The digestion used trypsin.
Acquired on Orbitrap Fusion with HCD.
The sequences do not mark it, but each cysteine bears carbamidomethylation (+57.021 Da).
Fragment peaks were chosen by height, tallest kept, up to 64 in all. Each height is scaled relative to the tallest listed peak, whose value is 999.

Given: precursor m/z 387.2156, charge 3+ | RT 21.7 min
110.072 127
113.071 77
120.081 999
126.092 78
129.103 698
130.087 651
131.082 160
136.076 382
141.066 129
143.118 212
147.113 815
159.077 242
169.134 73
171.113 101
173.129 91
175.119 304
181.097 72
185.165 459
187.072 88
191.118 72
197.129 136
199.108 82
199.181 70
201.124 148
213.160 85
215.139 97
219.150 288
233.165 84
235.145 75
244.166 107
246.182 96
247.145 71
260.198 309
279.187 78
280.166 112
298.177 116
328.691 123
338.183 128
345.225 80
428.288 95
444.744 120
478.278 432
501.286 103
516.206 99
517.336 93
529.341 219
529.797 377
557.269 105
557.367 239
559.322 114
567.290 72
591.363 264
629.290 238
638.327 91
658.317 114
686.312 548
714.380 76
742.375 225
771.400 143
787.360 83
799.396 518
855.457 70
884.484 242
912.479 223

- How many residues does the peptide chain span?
  A total of 10 residues.

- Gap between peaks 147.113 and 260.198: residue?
  The step is 113.085; leucine or isoleucine (L/I) has residue mass 113.084 and matches it.

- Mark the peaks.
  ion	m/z
y1-H2O	129.103
y1-NH3	130.087
a2	131.082
b2-H2O	141.066
y1	147.113
b2	159.077
a3	244.166
y2	260.198
y7++	444.744
y8++	501.286
DRDE internal	516.206
y9++	529.797
b6	658.317
b7	787.360

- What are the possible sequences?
  TGIDRDELLK
Reliability: 99%

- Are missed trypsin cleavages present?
  It contains 1, located after R5.

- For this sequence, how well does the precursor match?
  The m/z should be 387.2154 in theory, so the error is +0.4 ppm.

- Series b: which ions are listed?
  b2, b6 and b7.